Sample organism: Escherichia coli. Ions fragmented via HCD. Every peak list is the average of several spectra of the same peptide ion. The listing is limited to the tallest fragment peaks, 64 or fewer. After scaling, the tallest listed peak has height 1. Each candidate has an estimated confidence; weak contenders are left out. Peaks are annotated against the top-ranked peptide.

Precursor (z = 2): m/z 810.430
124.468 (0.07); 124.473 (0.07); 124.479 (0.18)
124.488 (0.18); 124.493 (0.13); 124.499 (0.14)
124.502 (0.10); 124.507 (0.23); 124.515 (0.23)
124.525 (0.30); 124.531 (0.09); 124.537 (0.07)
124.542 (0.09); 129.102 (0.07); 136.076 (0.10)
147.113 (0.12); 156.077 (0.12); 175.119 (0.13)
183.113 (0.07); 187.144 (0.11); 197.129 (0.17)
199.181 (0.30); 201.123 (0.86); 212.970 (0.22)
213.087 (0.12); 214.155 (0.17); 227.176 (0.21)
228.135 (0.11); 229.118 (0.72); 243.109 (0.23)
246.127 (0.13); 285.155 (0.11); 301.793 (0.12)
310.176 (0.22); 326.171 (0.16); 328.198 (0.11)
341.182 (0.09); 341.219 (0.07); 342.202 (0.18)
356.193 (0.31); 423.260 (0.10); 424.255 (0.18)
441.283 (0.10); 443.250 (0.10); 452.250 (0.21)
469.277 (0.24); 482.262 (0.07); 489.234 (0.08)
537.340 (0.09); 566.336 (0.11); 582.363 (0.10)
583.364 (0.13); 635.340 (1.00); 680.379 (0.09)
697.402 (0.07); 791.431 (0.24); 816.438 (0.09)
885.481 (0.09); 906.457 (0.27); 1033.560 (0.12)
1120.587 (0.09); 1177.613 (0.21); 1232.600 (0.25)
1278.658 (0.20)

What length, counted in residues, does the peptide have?
It has 15 residues.

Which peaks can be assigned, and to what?
147.11: y1
310.18: y2
423.26: y3
635.34: y5
791.43: y7
906.46: y8
1033.56: y9
1120.59: y10
1177.61: y11
1278.66: y12
229.12: b2
342.20: b3
443.25: b4
129.10: y1-H2O
482.26: b5-H2O
201.12: a2
197.13: VP internal
199.18: IL-CO internal
213.09: PD internal
227.18: IL internal
326.17: PDI internal
489.23: PDIY internal
136.08: imm(Y)

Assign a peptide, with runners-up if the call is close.
DILTGSI(+14.02)DGVPDIYK
Confidence: confident, 99%

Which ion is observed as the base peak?
Ion: y5. m/z: 635.340. Corresponds to the last 5 residues (PDIYK), charge 1+.

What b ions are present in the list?
b2, b3 and b4.